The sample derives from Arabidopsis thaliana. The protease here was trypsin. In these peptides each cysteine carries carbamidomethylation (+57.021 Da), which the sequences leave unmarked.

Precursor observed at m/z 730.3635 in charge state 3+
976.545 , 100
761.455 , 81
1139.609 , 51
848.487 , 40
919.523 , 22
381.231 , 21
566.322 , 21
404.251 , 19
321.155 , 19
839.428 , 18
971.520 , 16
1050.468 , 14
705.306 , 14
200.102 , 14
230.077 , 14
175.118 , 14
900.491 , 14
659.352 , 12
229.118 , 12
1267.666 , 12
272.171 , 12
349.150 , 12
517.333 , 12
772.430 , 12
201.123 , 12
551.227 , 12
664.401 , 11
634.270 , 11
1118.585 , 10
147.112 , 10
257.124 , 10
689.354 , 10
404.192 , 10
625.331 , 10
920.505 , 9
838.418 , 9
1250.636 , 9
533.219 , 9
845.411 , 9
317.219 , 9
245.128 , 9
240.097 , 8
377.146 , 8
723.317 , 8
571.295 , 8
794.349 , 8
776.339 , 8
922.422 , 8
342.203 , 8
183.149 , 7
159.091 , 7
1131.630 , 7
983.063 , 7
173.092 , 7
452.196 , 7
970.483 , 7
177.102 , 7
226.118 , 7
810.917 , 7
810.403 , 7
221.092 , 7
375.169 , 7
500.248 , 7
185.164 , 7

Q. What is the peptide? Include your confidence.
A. GSGFMATAAQQYGASPFLSGLK
Probability correct: 0.99

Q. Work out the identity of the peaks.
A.
* 147.11 = y1
* 317.22 = y3
* 404.25 = y4
* 517.33 = y5
* 664.40 = y6
* 761.46 = y7
* 381.23 = y7++
* 848.49 = y8
* 919.52 = y9
* 976.55 = y10
* 1139.61 = y11
* 1267.67 = y12
* 349.15 = b4
* 551.23 = b6
* 723.32 = b8
* 794.35 = b9
* 1050.47 = b11
* 1250.64 = y12-NH3
* 625.33 = y12-H2O++
* 689.35 = y13-H2O++
* 810.92 = y16-H2O++
* 533.22 = b6-H2O
* 634.27 = b7-H2O
* 705.31 = b8-H2O
* 776.34 = b9-H2O
* 321.16 = a4
* 173.09 = internal AT
* 200.10 = internal AQ
* 201.12 = internal LS
* 221.09 = internal YG
* 245.13 = internal PF
* 257.12 = internal QQ
* 375.17 = internal MATA